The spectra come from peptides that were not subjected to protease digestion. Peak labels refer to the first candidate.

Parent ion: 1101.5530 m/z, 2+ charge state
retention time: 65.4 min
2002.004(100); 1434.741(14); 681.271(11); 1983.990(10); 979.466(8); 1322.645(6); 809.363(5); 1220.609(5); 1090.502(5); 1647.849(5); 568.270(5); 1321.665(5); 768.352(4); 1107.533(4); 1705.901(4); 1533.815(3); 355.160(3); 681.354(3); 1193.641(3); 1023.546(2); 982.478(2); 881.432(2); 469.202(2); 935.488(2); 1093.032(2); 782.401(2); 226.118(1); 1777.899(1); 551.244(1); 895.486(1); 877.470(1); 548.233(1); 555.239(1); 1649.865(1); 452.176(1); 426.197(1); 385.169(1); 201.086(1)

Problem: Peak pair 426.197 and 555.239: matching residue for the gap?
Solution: Delta = 129.042; match: glutamate (E) (residue mass 129.043).

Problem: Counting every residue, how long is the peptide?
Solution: It has 21 residues.

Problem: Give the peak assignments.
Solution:
201.086 → b2
226.118 → int. PGA
355.160 → b4
385.169 → int. PDTA
426.197 → b5
469.202 → int. PGAEN
548.233 → int. PDTAY
555.239 → b6
568.270 → int. PGAENV
681.271 → y6
768.352 → b8
809.363 → y7
881.432 → b9
979.466 → y9
982.478 → b10
1090.502 → y10-NH3
1093.032 → p-NH3^2
1107.533 → y10
1220.609 → y11
1321.665 → y12
1434.741 → y13
1533.815 → y14
1647.849 → y15
1983.990 → y19-H2O
2002.004 → y19

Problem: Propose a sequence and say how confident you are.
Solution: AEPGAENVLTLQGLKPDTAYD
Assignment confidence: 99%

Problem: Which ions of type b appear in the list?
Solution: b2, b4, b5, b6, b8, b9 and b10.

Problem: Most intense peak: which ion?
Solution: The peak at m/z 2002.004 comes from y19, that is, the last 19 residues (PGAENVLTLQGLKPDTAYD), charge 1+.